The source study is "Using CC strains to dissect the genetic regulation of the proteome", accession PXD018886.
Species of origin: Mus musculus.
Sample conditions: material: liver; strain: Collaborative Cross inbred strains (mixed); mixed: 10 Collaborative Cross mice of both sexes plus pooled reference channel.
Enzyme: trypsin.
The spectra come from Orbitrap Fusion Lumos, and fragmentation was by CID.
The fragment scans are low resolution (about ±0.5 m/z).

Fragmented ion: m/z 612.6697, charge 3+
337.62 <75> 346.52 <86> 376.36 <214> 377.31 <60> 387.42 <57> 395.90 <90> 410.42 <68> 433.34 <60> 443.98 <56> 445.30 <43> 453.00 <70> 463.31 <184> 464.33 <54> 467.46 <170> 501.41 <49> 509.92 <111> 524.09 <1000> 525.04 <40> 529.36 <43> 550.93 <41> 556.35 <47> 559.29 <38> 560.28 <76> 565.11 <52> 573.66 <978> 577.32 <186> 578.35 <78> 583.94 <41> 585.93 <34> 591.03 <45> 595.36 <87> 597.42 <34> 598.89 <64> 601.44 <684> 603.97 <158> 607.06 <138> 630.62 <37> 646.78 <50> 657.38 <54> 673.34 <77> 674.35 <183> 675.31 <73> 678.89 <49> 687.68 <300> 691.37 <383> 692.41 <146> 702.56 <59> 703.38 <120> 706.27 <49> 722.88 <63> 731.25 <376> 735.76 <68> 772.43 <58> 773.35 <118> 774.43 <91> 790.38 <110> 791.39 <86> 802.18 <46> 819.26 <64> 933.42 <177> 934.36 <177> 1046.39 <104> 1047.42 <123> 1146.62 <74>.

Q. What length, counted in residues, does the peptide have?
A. 12 residues in total.

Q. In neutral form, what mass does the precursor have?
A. Neutral mass = 3 × (m/z − 1.00728) = 1834.987 Da.

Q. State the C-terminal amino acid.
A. Residue: lysine (K).

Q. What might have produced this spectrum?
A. [TMT6plex]-SEEMLNIVNNSK[TMT6plex], 99%

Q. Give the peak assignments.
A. {"y1": 376.36, "y2": 463.31, "y3": 577.32, "y4": 691.37, "y5": 790.38, "y5++": 395.90, "b4": 706.27, "b6": 933.42, "b6++": 467.46, "b7": 1046.39, "b7++": 524.09, "b8++": 573.66, "b11++": 731.25, "y2-H2O": 445.30, "y3-H2O": 559.29, "y3-NH3": 560.28, "y4-H2O": 673.34, "y4-NH3": 674.35, "y5-H2O": 772.43, "y5-NH3": 773.35, "b10++ or y10-NH3++": 687.68, "y1 iso1": 377.31, "y2 iso1": 464.33, "y3 iso1": 578.35, "y4-NH3 iso1": 675.31, "y4 iso1": 692.41}

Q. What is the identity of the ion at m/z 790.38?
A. m/z 790.38, ion y5, the last 5 residues (VNNSK), charge 1+.

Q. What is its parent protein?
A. Cytochrome P450 1A2 (Cyp1a2, P00186), residues 212 to 223.

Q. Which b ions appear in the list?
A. b4, b6, b7, b8 and b11.

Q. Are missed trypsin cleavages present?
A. There are none.